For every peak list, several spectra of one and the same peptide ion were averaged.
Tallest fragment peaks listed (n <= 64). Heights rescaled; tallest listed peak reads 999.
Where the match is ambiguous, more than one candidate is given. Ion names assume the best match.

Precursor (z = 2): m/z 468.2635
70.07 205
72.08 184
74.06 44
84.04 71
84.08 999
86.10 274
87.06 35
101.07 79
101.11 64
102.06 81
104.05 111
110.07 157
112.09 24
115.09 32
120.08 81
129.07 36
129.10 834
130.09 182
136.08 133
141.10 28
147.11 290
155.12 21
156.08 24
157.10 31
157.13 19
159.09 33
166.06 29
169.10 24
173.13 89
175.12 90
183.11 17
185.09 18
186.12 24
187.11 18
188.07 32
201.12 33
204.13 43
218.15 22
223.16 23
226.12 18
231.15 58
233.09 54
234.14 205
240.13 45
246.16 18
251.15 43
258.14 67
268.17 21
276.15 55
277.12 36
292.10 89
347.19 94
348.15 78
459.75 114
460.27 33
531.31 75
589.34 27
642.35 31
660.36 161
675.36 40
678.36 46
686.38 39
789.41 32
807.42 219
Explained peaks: y1 +K at 147.11; y2 +E at 276.15; y3 +A at 347.19; y4 +L at 460.27; y5 +A at 531.31; y7 +FE at 807.42; b5 at 589.34; b7 +AE at 789.41; y1-18 at 129.10; y1-17 at 130.09; y2-18 at 258.14; a1 at 101.11; p-17^2+ at 459.75; int(FEA) at 348.15; Imm-E-18 at 84.04; Imm-K-17 at 84.08; Imm-L/I at 86.10; Imm-E at 102.06; Imm-F at 120.08
Possible identities:
* KFEALAEK (prob. 0.99)
Intensity explained: 59%

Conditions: Origin (species): Escherichia coli. MS/MS fragmentation: HCD.